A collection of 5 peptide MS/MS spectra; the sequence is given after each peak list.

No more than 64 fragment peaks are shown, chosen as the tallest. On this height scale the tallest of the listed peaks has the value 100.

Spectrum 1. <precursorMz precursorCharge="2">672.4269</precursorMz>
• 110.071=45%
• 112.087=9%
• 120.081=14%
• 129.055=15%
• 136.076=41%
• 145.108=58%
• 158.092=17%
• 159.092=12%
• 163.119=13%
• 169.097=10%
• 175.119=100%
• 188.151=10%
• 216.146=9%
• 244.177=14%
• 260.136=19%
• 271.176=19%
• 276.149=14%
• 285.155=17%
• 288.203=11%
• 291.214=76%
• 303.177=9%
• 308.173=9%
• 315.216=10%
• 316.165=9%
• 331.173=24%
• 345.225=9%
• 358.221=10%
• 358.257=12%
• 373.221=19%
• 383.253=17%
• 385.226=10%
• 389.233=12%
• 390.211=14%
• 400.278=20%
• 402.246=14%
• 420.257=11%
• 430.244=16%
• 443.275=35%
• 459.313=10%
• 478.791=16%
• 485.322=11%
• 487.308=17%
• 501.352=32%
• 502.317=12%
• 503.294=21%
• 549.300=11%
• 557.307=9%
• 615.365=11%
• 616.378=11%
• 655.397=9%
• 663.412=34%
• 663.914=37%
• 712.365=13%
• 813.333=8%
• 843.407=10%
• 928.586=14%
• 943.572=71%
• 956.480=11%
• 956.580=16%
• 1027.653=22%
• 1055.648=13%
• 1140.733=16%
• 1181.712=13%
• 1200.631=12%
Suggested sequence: (+144.10)-VRPFAVAAVLR with an M+1 precursor - 99%
PTMs: an iTRAQ 4-plex tag on the N-terminus | Chemical formula: C60[13C]3H107N18[15N]O13 | Source protein: Phenylalanine--tRNA ligase beta subunit (Farsb, Q9WUA2) | Organism: Mus musculus | Neutral mass: 1342.839 Da (M+1 peak)
Annotated peaks:
• 110.071=45% [n/a]
• 112.087=9% [immonium R-17]
• 120.081=14% [immonium F]
• 129.055=15% [n/a]
• 136.076=41% [n/a]
• 145.108=58% [intact tag]
• 158.092=17% [y1-17]
• 159.092=12% [n/a]
• 163.119=13% [n/a]
• 169.097=10% [n/a]
• 175.119=100% [y1]
• 188.151=10% [n/a]
• 216.146=9% [n/a]
• 244.177=14% [b1]
• 260.136=19% [n/a]
• 271.176=19% [y2-17]
• 276.149=14% [n/a]
• 285.155=17% [n/a]
• 288.203=11% [y2]
• 291.214=76% [n/a]
• 303.177=9% [n/a]
• 308.173=9% [n/a]
• 315.216=10% [n/a]
• 316.165=9% [internal PFA]
• 331.173=24% [n/a]
• 345.225=9% [n/a]
• 358.221=10% [b5^2]
• 358.257=12% [n/a]
• 373.221=19% [n/a]
• 383.253=17% [b2-17]
• 385.226=10% [n/a]
• 389.233=12% [n/a]
• 390.211=14% [n/a]
• 400.278=20% [b2]
• 402.246=14% [n/a]
• 420.257=11% [n/a]
• 430.244=16% [n/a]
• 443.275=35% [b7^2]
• 459.313=10% [n/a]
• 478.791=16% [b8^2]
• 485.322=11% [n/a]
• 487.308=17% [n/a]
• 501.352=32% [n/a]
• 502.317=12% [n/a]
• 503.294=21% [n/a]
• 549.300=11% [n/a]
• 557.307=9% [internal PFAVAA]
• 615.365=11% [n/a]
• 616.378=11% [n/a]
• 655.397=9% [n/a]
• 663.412=34% [prec-17^2]
• 663.914=37% [prec-17^2 iso1]
• 712.365=13% [n/a]
• 813.333=8% [n/a]
• 843.407=10% [n/a]
• 928.586=14% [a8]
• 943.572=71% [y9]
• 956.480=11% [n/a]
• 956.580=16% [b8]
• 1027.653=22% [a9]
• 1055.648=13% [b9]
• 1140.733=16% [n/a]
• 1181.712=13% [n/a]
• 1200.631=12% [n/a]

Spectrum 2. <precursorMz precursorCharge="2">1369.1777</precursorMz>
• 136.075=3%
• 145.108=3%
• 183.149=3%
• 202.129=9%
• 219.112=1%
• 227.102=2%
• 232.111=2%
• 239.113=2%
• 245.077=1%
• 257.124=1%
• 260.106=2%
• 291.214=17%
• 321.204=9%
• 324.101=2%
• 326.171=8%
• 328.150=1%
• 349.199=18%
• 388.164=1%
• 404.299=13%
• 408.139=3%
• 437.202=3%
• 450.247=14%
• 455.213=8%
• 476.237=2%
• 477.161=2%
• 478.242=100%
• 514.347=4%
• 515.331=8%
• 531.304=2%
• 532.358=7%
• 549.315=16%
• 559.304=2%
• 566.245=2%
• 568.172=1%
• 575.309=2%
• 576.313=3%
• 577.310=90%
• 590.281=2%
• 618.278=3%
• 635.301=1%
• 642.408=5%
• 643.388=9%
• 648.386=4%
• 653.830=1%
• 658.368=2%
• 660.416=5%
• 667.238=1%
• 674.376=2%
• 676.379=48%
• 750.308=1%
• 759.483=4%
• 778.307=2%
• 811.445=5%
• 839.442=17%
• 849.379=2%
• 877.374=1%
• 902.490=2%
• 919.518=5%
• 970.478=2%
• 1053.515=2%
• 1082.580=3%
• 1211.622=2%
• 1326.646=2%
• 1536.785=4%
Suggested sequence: (+144.10)-GFEVVYMTEPIDEYC(+57.02)VQQLK(+144.10) with an M+1 precursor - 99%
PTMs: an iTRAQ 4-plex tag on the N-terminus, carbamidomethylation on C15 and an iTRAQ 4-plex tag on K20 | Chemical formula: C118[13C]6H190N26[15N]2O37S2 | Source protein: Heat shock protein HSP 90-beta (Hsp90ab1, P11499) | Organism: Mus musculus | Neutral mass: 2736.341 Da (M+1 peak)
Annotated peaks:
• 136.075=3% [immonium Y]
• 145.108=3% [intact tag]
• 183.149=3% [n/a]
• 202.129=9% [b1]
• 219.112=1% [n/a]
• 227.102=2% [internal EP]
• 232.111=2% [internal C(+57.02)V-28]
• 239.113=2% [n/a]
• 245.077=1% [internal DE]
• 257.124=1% [internal QQ]
• 260.106=2% [internal C(+57.02)V]
• 291.214=17% [y1]
• 321.204=9% [a2]
• 324.101=2% [internal YC(+57.02)]
• 326.171=8% [internal PID]
• 328.150=1% [internal TEP]
• 349.199=18% [b2]
• 388.164=1% [internal C(+57.02)VQ]
• 404.299=13% [y2]
• 408.139=3% [internal DEY]
• 437.202=3% [n/a]
• 450.247=14% [a3]
• 455.213=8% [internal EPID]
• 476.237=2% [n/a]
• 477.161=2% [n/a]
• 478.242=100% [b3]
• 514.347=4% [y3-18]
• 515.331=8% [y3-17]
• 531.304=2% [n/a]
• 532.358=7% [y3]
• 549.315=16% [a4]
• 559.304=2% [b4-18]
• 566.245=2% [n/a]
• 568.172=1% [internal DEYC(+57.02)]
• 575.309=2% [n/a]
• 576.313=3% [n/a]
• 577.310=90% [b4]
• 590.281=2% [n/a]
• 618.278=3% [internal PIDEY]
• 635.301=1% [n/a]
• 642.408=5% [y4-18]
• 643.388=9% [y4-17]
• 648.386=4% [a5]
• 653.830=1% [n/a]
• 658.368=2% [b5-18]
• 660.416=5% [y4]
• 667.238=1% [n/a]
• 674.376=2% [n/a]
• 676.379=48% [b5]
• 750.308=1% [n/a]
• 759.483=4% [y5]
• 778.307=2% [internal PIDEYC(+57.02)]
• 811.445=5% [a6]
• 839.442=17% [b6]
• 849.379=2% [n/a]
• 877.374=1% [n/a]
• 902.490=2% [y6-17]
• 919.518=5% [y6]
• 970.478=2% [b7]
• 1053.515=2% [b8-18]
• 1082.580=3% [y7]
• 1211.622=2% [y8]
• 1326.646=2% [y9]
• 1536.785=4% [y11]

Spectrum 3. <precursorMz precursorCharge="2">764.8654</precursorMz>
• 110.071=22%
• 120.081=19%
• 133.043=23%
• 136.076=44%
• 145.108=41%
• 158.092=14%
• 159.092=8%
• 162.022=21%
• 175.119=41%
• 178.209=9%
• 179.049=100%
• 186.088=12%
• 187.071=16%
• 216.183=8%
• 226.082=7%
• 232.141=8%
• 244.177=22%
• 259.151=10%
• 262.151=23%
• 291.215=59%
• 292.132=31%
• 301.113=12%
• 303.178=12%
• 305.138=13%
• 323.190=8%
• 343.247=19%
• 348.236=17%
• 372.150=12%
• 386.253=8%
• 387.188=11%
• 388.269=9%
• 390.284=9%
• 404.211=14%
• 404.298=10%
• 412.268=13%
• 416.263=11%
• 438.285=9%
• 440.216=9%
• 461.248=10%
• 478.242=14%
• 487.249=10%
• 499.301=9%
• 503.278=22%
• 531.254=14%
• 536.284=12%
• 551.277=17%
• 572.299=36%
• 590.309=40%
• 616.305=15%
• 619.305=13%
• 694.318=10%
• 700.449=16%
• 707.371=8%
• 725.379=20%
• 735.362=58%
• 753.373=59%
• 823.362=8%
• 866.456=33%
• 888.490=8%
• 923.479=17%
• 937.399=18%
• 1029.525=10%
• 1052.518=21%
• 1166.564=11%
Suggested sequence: (+144.10)-VVC(+57.02)SYLGENALC(+57.02) - 99%
PTMs: an iTRAQ 4-plex tag on the N-terminus, carbamidomethylation on C3 and carbamidomethylation on C12 | Chemical formula: C62[13C]3H105N16[15N]O21S2 | Neutral mass: 1527.716 Da | Cleavage: one end was not made by the enzyme
Annotated peaks:
• 110.071=22% [n/a]
• 120.081=19% [n/a]
• 133.043=23% [immonium C(cam)]
• 136.076=44% [immonium Y]
• 145.108=41% [intact tag]
• 158.092=14% [internal NA-28]
• 159.092=8% [n/a]
• 162.022=21% [n/a]
• 175.119=41% [n/a]
• 178.209=9% [n/a]
• 179.049=100% [y1]
• 186.088=12% [internal NA]
• 187.071=16% [internal GE]
• 216.183=8% [a1]
• 226.082=7% [n/a]
• 232.141=8% [n/a]
• 244.177=22% [b1]
• 259.151=10% [n/a]
• 262.151=23% [n/a]
• 291.215=59% [n/a]
• 292.132=31% [y2]
• 301.113=12% [internal GEN]
• 303.178=12% [n/a]
• 305.138=13% [n/a]
• 323.190=8% [n/a]
• 343.247=19% [b2]
• 348.236=17% [n/a]
• 372.150=12% [internal GENA]
• 386.253=8% [n/a]
• 387.188=11% [n/a]
• 388.269=9% [n/a]
• 390.284=9% [n/a]
• 404.211=14% [n/a]
• 404.298=10% [n/a]
• 412.268=13% [n/a]
• 416.263=11% [n/a]
• 438.285=9% [n/a]
• 440.216=9% [n/a]
• 461.248=10% [n/a]
• 478.242=14% [n/a]
• 487.249=10% [n/a]
• 499.301=9% [n/a]
• 503.278=22% [b3]
• 531.254=14% [n/a]
• 536.284=12% [n/a]
• 551.277=17% [n/a]
• 572.299=36% [b4-18]
• 590.309=40% [b4]
• 616.305=15% [n/a]
• 619.305=13% [n/a]
• 694.318=10% [n/a]
• 700.449=16% [n/a]
• 707.371=8% [n/a]
• 725.379=20% [a5]
• 735.362=58% [b5-18]
• 753.373=59% [b5]
• 823.362=8% [n/a]
• 866.456=33% [b6]
• 888.490=8% [n/a]
• 923.479=17% [b7]
• 937.399=18% [n/a]
• 1029.525=10% [n/a]
• 1052.518=21% [b8]
• 1166.564=11% [b9]

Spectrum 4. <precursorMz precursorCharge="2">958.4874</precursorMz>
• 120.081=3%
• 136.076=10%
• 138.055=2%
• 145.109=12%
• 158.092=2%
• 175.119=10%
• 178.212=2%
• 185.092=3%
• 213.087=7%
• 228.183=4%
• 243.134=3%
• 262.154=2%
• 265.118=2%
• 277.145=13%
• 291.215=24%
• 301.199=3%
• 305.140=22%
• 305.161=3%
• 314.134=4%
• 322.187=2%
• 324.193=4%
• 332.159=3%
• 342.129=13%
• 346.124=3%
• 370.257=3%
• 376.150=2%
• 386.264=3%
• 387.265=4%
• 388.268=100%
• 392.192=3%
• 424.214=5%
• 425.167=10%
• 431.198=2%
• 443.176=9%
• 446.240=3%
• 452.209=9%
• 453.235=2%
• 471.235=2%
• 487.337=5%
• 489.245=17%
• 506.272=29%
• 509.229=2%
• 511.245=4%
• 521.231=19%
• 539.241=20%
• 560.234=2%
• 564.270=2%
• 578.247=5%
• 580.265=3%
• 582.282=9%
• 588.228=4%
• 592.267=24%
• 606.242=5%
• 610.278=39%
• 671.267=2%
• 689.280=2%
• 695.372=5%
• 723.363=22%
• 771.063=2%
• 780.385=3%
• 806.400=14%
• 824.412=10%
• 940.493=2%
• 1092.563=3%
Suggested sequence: (+144.10)-C(+57.02)FSALTPDETYVPK(+144.10) - 99%
PTMs: an iTRAQ 4-plex tag on the N-terminus, carbamidomethylation on C1 and an iTRAQ 4-plex tag on K14 | Chemical formula: C81[13C]6H134N18[15N]2O26S | Source protein: Albumin (ALB, P02769) | Organism: Bos taurus | Neutral mass: 1914.960 Da | Cleavage: one end was not made by the enzyme
Annotated peaks:
• 120.081=3% [immonium F]
• 136.076=10% [immonium Y]
• 138.055=2% [n/a]
• 145.109=12% [intact tag]
• 158.092=2% [n/a]
• 175.119=10% [n/a]
• 178.212=2% [n/a]
• 185.092=3% [internal PD-28]
• 213.087=7% [internal PD]
• 228.183=4% [n/a]
• 243.134=3% [n/a]
• 262.154=2% [n/a]
• 265.118=2% [internal TY]
• 277.145=13% [a1]
• 291.215=24% [y1]
• 301.199=3% [n/a]
• 305.140=22% [b1]
• 305.161=3% [n/a]
• 314.134=4% [internal TPD]
• 322.187=2% [n/a]
• 324.193=4% [n/a]
• 332.159=3% [n/a]
• 342.129=13% [internal PDE]
• 346.124=3% [internal DET]
• 370.257=3% [y2-18]
• 376.150=2% [n/a]
• 386.264=3% [n/a]
• 387.265=4% [n/a]
• 388.268=100% [y2]
• 392.192=3% [n/a]
• 424.214=5% [a2]
• 425.167=10% [n/a]
• 431.198=2% [n/a]
• 443.176=9% [internal TPDE]
• 446.240=3% [n/a]
• 452.209=9% [b2]
• 453.235=2% [n/a]
• 471.235=2% [n/a]
• 487.337=5% [y3]
• 489.245=17% [n/a]
• 506.272=29% [n/a]
• 509.229=2% [n/a]
• 511.245=4% [a3]
• 521.231=19% [b3-18]
• 539.241=20% [b3]
• 560.234=2% [n/a]
• 564.270=2% [n/a]
• 578.247=5% [n/a]
• 580.265=3% [n/a]
• 582.282=9% [a4]
• 588.228=4% [n/a]
• 592.267=24% [b4-18]
• 606.242=5% [internal PDETY]
• 610.278=39% [b4]
• 671.267=2% [n/a]
• 689.280=2% [n/a]
• 695.372=5% [a5]
• 723.363=22% [b5]
• 771.063=2% [n/a]
• 780.385=3% [n/a]
• 806.400=14% [b6-18]
• 824.412=10% [b6]
• 940.493=2% [n/a]
• 1092.563=3% [y8]

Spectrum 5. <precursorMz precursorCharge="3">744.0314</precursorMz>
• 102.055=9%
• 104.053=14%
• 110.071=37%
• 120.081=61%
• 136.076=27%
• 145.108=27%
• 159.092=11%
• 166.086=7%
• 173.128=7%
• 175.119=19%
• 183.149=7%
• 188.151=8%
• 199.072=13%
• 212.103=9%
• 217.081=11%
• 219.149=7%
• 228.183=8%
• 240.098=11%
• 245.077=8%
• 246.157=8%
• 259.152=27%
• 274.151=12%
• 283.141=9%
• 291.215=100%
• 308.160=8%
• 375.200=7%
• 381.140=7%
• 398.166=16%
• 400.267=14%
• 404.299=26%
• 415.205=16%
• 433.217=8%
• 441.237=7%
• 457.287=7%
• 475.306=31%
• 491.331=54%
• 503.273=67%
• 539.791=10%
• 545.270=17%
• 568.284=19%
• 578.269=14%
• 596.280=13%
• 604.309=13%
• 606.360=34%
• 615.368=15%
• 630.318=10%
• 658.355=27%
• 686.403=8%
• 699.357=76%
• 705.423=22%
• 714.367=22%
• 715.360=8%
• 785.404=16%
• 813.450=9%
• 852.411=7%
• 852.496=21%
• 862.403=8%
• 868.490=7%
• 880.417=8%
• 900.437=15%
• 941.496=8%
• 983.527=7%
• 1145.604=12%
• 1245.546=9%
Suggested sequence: (+144.10)-NPFPNADESEMFVDSIK(+144.10) with an M+2 precursor - 99%
PTMs: an iTRAQ 4-plex tag on the N-terminus and an iTRAQ 4-plex tag on K17 | Chemical formula: C93[13C]6H150N22[15N]2O32S | Source protein: Leucine-rich repeat-containing protein 18 (Lrrc18, Q9CQ07) | Organism: Mus musculus | Neutral mass: 2229.072 Da (M+2 peak)
Annotated peaks:
• 102.055=9% [immonium E]
• 104.053=14% [immonium M]
• 110.071=37% [n/a]
• 120.081=61% [immonium F]
• 136.076=27% [n/a]
• 145.108=27% [intact tag]
• 159.092=11% [n/a]
• 166.086=7% [n/a]
• 173.128=7% [n/a]
• 175.119=19% [n/a]
• 183.149=7% [n/a]
• 188.151=8% [n/a]
• 199.072=13% [internal ES-18]
• 212.103=9% [internal PN]
• 217.081=11% [internal ES]
• 219.149=7% [n/a]
• 228.183=8% [n/a]
• 240.098=11% [n/a]
• 245.077=8% [internal DE]
• 246.157=8% [n/a]
• 259.152=27% [b1]
• 274.151=12% [n/a]
• 283.141=9% [internal PNA]
• 291.215=100% [y1]
• 308.160=8% [n/a]
• 375.200=7% [n/a]
• 381.140=7% [n/a]
• 398.166=16% [internal PNAD]
• 400.267=14% [n/a]
• 404.299=26% [y2]
• 415.205=16% [n/a]
• 433.217=8% [n/a]
• 441.237=7% [n/a]
• 457.287=7% [n/a]
• 475.306=31% [n/a]
• 491.331=54% [y3]
• 503.273=67% [b3]
• 539.791=10% [n/a]
• 545.270=17% [n/a]
• 568.284=19% [n/a]
• 578.269=14% [n/a]
• 596.280=13% [n/a]
• 604.309=13% [n/a]
• 606.360=34% [y4]
• 615.368=15% [n/a]
• 630.318=10% [n/a]
• 658.355=27% [n/a]
• 686.403=8% [n/a]
• 699.357=76% [n/a]
• 705.423=22% [y5]
• 714.367=22% [b5]
• 715.360=8% [n/a]
• 785.404=16% [b6]
• 813.450=9% [n/a]
• 852.411=7% [n/a]
• 852.496=21% [y6]
• 862.403=8% [n/a]
• 868.490=7% [n/a]
• 880.417=8% [n/a]
• 900.437=15% [b7]
• 941.496=8% [n/a]
• 983.527=7% [y7]
• 1145.604=12% [n/a]
• 1245.546=9% [b10]

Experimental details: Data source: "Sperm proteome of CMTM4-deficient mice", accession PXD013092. The sample material stems from Mus musculus. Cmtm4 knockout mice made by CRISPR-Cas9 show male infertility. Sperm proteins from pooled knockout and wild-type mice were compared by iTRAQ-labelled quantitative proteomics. Sample details: material: sperm; itraq mix: Cmtm4 knockout and wild type. Protein cleavage by trypsin. Measured on Q Exactive.